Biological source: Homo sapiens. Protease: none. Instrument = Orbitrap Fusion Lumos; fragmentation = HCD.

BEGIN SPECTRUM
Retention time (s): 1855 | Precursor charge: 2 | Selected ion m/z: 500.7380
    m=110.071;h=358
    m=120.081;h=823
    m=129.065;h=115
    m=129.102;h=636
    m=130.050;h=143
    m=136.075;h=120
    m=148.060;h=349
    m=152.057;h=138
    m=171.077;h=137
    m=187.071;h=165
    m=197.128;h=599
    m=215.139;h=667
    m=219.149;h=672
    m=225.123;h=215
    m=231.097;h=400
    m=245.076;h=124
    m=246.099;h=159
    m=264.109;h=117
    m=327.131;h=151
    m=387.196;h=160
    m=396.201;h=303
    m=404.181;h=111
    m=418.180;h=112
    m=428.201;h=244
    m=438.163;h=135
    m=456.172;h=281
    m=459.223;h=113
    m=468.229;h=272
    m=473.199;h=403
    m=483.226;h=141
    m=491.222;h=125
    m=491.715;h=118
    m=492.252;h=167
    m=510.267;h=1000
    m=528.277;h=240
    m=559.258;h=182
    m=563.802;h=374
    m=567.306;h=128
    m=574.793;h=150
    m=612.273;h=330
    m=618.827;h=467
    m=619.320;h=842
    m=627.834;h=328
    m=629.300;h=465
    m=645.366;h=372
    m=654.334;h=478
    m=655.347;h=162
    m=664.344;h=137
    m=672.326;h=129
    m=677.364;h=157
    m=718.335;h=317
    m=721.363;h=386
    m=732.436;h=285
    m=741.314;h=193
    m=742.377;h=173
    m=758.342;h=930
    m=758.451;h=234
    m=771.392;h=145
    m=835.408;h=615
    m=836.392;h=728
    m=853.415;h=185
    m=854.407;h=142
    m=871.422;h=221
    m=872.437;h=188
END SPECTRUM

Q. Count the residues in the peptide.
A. 9 residues.

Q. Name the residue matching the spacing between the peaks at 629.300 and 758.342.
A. Between the peaks lies a gap of 129.042, matching glutamate (E), for which the residue mass is 129.043.

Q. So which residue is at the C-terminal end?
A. Glutamate (E).

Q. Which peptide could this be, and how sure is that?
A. ELERPGGNE
Match probability: 99%
Lower-ranked matches: none in contention

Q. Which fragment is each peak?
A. y1-H2O 130.050 | y1 148.060 | a2 215.139 | b2-H2O 225.123 | y2-NH3 245.076 | y5-NH3 456.172 | y5 473.199 | b4-H2O 510.267 | b4 528.277 | y6-NH3 612.273 | y6 629.300 | b6-H2O 664.344 | b7-H2O 721.363 | y7-NH3 741.314 | y7 758.342 | b8-H2O 835.408 | b8-NH3 836.392 | b8 853.415 | y8-NH3 854.407 | y8 871.422

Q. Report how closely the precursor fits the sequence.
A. The m/z should be 500.7383 in theory, so the error is -0.7 ppm.

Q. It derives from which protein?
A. Fibrinogen alpha chain (FGA, P02671), residues 260 to 268.

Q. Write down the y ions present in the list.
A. y1, y5, y6, y7 and y8.